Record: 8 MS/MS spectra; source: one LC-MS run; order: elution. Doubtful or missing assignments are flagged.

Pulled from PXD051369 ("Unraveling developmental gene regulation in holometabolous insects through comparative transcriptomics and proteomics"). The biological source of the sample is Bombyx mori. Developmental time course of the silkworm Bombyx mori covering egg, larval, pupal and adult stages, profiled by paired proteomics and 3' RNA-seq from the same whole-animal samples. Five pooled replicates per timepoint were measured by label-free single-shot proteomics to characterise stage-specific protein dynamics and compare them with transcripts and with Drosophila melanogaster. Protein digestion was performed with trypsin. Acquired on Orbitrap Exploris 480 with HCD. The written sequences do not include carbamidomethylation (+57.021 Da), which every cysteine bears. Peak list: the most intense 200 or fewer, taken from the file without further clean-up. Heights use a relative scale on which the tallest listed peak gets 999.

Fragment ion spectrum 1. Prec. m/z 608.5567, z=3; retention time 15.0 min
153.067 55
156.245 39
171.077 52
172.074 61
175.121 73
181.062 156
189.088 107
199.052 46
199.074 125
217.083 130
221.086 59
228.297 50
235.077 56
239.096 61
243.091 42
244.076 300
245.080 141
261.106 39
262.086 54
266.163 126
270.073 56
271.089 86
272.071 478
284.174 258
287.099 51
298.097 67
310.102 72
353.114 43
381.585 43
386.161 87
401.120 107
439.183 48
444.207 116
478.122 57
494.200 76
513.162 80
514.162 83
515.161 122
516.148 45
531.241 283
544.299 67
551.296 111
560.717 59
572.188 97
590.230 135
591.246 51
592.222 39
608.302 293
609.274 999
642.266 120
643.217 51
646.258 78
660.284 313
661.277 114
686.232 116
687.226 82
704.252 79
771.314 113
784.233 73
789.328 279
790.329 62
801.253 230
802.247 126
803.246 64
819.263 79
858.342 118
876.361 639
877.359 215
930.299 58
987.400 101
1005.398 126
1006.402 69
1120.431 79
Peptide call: QCEDGNDESEESCHK
Confidence in the match: 99%
Calculated monoisotopic mass: 1822.6370 Da
Fragment ions: 172.07 GN internal; 189.09 ES-CO internal; 199.07 ES-H2O internal; 217.08 ES internal; 245.08 ED internal; 261.11 a_2; 266.16 y_2-H2O; 271.09 b_2-H2O; 272.07 b_2-NH3; 284.17 y_2; 287.10 DGN internal; 386.16 y_6-H2O++; 401.12 b_3-NH3; 444.21 y_3; 494.20 y_8-H2O++; 515.16 b_4-H2O; 516.15 b_4-NH3; 531.24 y_4; 560.72 y_9++; 572.19 b_5-H2O; 642.27 y_5-H2O; 646.26 y_11++; 660.28 y_5; 686.23 b_6-H2O; 771.31 y_6-H2O; 789.33 y_6; 790.33 y_6 isotope; 801.25 b_7-H2O; 819.26 b_7; 858.34 y_7-H2O; 876.36 y_7; 877.36 y_7 isotope; 930.30 b_8-H2O; 987.40 y_8-H2O; 1005.40 y_8; 1006.40 y_8 isotope; 1120.43 y_9

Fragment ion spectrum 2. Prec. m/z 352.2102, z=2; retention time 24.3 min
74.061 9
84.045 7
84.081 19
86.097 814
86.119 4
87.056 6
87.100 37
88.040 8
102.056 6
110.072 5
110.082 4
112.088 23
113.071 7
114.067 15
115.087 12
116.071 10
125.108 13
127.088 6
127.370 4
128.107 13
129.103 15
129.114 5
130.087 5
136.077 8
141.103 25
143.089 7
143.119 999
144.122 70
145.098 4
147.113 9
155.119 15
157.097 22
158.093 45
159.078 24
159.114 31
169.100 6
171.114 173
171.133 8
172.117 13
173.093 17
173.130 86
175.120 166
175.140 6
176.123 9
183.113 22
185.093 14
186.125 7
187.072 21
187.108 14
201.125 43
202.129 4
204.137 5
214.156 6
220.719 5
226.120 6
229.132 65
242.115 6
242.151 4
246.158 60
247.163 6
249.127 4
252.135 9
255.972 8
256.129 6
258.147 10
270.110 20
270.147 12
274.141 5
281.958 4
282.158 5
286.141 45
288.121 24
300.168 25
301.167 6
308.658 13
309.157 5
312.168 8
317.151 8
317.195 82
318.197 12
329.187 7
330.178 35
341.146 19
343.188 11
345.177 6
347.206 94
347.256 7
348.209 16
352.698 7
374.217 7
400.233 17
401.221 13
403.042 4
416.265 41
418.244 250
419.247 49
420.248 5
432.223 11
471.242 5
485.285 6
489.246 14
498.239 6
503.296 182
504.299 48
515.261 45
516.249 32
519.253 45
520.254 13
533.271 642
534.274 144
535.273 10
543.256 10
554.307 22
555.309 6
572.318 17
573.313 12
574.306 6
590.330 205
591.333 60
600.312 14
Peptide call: LSSVAAR
Confidence in the match: 98%
Calculated monoisotopic mass: 702.4024 Da
Fragment ions: 86.10 Imm-L/I; 87.10 Imm-L/I isotope; 112.09 Imm-R-NH3; 129.11 Imm-R; 158.09 y_1-NH3; 173.13 a_2; 175.12 y_1; 176.12 y_1 isotope; 183.11 b_2-H2O; 201.13 b_2; 202.13 b_2 isotope; 229.13 y_2-NH3; 242.15 VAA internal; 246.16 y_2; 247.16 y_2 isotope; 256.13 SSV-H2O internal; 258.15 SVA internal; 270.15 b_3-H2O; 274.14 SSV internal; 300.17 y_3-NH3; 317.20 y_3; 318.20 y_3 isotope; 345.18 SSVA internal; 416.27 y_4; 485.29 y_5-H2O; 503.30 y_5; 504.30 y_5 isotope; 572.32 y_6-H2O; 590.33 y_6; 591.33 y_6 isotope

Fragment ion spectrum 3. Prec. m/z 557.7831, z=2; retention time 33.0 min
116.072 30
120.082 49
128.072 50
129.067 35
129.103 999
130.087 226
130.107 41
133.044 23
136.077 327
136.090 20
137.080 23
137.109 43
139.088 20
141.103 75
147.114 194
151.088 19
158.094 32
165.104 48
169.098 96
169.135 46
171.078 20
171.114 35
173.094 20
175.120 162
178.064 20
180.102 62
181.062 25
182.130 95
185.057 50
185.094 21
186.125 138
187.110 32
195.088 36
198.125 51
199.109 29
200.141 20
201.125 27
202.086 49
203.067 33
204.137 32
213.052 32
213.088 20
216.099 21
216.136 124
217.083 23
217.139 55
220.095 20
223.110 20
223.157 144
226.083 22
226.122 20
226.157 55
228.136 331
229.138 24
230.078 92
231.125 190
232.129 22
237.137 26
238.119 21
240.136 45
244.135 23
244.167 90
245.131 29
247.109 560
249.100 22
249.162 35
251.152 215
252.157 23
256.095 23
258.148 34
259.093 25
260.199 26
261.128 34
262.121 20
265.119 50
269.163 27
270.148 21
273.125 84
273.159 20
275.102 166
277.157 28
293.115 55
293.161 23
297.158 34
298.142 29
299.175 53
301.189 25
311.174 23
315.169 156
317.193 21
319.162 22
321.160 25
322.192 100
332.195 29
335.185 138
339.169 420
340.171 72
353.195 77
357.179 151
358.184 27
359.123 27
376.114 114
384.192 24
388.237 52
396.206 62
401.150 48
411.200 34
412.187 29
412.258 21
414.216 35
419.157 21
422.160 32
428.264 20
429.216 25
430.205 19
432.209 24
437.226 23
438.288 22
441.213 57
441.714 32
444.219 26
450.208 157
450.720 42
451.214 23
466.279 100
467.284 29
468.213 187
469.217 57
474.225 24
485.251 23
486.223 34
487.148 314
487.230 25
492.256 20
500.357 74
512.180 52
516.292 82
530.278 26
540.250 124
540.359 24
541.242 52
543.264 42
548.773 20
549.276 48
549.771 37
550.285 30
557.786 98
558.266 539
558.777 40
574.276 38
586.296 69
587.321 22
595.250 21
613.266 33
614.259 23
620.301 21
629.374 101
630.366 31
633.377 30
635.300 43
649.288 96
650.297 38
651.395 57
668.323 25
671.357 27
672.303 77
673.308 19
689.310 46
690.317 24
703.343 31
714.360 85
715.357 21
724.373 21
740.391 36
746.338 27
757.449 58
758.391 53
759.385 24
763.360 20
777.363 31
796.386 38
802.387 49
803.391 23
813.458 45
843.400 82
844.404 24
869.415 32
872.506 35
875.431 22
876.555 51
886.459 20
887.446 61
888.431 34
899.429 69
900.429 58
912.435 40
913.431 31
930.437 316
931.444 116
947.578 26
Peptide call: unidentified

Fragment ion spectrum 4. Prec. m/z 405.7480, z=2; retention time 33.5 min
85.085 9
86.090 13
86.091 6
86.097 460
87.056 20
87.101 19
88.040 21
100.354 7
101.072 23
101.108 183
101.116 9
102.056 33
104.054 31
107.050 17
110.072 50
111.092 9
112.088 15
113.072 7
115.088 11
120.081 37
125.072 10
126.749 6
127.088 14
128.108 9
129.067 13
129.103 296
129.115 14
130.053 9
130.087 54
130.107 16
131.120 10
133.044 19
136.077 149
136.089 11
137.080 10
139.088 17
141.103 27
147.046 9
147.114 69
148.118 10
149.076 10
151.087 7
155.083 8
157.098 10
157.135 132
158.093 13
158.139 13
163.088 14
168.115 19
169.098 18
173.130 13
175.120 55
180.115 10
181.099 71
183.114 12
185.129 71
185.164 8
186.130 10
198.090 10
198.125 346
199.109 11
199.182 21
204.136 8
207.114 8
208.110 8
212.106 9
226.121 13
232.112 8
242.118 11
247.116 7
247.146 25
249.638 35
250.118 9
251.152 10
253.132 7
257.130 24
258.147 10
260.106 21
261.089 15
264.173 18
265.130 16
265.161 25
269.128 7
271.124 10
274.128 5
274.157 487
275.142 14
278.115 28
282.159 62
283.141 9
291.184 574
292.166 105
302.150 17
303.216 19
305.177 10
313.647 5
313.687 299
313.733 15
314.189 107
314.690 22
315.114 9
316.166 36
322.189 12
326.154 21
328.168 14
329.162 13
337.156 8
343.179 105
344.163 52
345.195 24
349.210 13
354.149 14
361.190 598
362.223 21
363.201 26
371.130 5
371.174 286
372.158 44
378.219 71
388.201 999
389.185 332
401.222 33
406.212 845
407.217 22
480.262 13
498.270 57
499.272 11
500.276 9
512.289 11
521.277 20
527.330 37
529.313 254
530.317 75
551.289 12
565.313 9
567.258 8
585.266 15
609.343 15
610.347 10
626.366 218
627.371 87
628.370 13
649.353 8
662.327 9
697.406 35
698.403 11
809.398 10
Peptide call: no reliable match

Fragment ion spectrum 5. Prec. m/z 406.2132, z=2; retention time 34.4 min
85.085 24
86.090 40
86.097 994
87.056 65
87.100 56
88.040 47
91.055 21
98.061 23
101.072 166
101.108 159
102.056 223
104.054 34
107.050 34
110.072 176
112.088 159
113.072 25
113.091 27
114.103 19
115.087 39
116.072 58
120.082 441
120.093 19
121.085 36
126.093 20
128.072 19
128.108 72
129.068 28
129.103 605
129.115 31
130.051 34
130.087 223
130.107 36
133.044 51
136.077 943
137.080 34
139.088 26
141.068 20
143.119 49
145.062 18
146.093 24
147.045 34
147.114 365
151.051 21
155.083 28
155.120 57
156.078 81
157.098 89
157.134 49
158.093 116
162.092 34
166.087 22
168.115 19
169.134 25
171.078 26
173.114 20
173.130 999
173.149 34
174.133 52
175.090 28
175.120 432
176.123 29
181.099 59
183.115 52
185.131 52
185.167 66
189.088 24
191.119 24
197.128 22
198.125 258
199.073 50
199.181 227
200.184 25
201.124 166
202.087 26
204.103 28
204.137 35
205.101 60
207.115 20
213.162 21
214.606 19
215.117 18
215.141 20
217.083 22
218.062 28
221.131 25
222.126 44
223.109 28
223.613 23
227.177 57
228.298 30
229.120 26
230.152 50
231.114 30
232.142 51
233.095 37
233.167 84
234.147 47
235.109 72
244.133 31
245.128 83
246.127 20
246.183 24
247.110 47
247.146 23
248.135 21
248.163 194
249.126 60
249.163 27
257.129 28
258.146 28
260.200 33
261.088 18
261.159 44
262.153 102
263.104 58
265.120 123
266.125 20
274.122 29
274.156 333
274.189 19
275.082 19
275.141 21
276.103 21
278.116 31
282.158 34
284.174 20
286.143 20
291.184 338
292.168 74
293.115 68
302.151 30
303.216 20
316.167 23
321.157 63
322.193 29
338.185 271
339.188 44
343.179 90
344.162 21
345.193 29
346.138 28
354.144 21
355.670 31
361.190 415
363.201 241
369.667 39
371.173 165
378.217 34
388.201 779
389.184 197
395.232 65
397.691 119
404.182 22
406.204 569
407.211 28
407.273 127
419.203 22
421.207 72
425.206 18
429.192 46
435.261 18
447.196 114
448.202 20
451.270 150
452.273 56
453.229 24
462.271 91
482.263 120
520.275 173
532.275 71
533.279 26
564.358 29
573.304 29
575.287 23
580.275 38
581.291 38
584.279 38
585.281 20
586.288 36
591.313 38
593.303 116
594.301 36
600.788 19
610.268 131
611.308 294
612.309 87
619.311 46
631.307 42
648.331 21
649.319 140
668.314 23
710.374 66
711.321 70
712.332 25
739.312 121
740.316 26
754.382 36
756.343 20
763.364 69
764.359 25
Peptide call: TVESFTK
Confidence in the match: 90%
Calculated monoisotopic mass: 810.4123 Da
Organism: Bombyx mori
Fragment ions: 101.11 Imm-K; 102.06 Imm-E; 120.08 Imm-F; 121.09 Imm-F isotope; 129.10 y_1-H2O; 130.09 y_1-NH3; 147.11 y_1; 173.13 a_2; 174.13 a_2 isotope; 183.12 b_2-H2O; 201.12 b_2; 230.15 y_2-H2O; 248.16 y_2; 395.23 y_3; 482.26 y_4; 593.30 y_5-H2O; 594.30 y_5-H2O isotope; 611.31 y_5; 612.31 y_5 isotope; 710.37 y_6

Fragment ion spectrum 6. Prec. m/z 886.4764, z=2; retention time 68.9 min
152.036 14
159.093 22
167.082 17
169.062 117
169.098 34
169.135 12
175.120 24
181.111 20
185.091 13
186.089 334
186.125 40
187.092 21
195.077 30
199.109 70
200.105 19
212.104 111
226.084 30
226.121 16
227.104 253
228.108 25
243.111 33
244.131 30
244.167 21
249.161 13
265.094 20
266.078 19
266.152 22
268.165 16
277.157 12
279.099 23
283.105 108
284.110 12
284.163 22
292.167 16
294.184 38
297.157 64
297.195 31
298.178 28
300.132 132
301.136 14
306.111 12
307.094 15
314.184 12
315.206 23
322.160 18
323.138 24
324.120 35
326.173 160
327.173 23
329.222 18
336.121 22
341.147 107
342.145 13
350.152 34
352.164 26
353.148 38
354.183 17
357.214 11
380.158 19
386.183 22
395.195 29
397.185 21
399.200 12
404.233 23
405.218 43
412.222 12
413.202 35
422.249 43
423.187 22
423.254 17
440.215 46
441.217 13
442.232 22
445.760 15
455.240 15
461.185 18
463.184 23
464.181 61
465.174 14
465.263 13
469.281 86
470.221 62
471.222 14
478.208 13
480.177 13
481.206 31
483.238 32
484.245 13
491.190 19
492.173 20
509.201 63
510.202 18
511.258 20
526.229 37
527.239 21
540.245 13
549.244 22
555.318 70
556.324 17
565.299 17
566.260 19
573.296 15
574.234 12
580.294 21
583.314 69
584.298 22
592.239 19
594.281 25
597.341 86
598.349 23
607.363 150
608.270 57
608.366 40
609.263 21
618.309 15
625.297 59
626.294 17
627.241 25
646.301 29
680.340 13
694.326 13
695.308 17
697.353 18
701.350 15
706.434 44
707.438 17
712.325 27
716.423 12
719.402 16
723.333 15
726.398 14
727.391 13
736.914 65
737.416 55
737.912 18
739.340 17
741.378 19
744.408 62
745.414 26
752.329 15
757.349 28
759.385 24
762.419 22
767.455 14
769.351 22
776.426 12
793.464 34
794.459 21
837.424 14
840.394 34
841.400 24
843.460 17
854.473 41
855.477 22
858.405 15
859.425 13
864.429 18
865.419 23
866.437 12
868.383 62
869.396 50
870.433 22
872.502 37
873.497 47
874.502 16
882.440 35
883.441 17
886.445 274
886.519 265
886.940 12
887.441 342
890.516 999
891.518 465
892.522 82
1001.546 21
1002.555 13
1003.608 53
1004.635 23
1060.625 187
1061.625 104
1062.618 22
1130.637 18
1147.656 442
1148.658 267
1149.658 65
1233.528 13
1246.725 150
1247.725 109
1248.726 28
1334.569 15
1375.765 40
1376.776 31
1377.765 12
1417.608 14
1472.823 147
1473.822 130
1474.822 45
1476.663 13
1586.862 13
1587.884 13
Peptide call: unknown

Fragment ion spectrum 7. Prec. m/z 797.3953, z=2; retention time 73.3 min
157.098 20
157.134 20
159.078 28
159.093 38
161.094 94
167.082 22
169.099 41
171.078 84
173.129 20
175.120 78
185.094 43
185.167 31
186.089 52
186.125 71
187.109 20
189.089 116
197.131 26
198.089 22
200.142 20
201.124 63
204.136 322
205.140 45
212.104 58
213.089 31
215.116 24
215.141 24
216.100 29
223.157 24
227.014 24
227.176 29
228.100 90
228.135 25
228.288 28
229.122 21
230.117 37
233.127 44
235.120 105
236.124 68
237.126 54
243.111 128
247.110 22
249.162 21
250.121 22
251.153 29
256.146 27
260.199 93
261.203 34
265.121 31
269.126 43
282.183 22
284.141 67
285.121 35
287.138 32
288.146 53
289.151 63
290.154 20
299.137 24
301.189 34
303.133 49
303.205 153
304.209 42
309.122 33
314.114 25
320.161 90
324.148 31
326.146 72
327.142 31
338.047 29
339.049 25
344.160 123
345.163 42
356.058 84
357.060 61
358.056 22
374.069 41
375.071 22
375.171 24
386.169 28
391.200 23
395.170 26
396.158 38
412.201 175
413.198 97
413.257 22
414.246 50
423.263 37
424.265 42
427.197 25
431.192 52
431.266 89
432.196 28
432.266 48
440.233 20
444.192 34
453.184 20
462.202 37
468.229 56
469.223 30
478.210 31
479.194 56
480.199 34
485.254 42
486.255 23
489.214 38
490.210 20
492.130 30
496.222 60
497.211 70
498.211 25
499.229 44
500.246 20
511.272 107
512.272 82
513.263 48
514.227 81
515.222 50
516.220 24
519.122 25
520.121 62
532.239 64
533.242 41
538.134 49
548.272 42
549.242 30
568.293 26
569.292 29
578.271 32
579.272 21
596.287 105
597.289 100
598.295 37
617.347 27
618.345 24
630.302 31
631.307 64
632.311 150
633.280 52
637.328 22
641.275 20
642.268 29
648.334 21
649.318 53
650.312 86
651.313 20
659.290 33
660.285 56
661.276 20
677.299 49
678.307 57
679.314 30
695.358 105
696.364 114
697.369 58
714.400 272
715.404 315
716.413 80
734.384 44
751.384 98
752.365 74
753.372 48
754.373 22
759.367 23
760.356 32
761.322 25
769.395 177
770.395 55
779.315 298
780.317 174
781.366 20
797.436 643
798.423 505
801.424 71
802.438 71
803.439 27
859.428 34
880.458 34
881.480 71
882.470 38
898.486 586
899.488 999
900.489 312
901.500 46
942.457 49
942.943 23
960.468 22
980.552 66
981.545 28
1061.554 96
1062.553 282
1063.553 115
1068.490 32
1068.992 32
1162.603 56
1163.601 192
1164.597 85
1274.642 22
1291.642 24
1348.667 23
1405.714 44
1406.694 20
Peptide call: no reliable match

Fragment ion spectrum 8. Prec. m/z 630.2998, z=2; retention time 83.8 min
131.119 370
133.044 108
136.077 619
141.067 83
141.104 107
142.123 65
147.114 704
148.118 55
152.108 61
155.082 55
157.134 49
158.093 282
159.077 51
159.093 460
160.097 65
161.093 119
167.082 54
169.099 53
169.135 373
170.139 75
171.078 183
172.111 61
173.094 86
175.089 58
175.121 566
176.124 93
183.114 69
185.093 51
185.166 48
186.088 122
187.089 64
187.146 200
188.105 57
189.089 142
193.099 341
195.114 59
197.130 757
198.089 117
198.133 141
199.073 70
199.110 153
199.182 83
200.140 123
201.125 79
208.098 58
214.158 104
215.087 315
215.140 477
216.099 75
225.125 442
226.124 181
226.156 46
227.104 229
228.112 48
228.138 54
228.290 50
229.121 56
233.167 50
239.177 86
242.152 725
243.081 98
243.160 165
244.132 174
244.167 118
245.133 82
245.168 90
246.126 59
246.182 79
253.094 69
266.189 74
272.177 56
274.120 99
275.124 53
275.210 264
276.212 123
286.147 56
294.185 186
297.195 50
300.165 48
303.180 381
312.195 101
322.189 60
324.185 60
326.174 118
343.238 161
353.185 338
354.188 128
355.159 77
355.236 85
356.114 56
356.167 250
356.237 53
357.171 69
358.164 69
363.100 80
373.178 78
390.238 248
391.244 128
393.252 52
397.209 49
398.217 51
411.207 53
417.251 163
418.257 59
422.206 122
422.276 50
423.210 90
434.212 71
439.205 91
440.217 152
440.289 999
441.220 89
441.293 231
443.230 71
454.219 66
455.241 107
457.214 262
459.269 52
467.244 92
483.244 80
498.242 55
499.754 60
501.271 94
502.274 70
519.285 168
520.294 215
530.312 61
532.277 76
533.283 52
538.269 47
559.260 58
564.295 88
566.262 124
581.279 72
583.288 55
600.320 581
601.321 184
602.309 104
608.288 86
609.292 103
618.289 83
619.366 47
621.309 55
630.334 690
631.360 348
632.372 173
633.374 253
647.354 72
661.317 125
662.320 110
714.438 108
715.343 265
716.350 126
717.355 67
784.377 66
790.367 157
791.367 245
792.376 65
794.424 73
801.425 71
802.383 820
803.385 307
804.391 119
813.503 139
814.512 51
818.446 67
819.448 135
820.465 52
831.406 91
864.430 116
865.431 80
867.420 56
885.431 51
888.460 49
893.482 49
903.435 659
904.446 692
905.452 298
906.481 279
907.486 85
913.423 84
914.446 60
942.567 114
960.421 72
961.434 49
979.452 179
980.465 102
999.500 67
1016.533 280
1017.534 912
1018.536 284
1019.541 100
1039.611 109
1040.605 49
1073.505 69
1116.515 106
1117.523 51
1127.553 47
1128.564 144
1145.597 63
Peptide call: no reliable match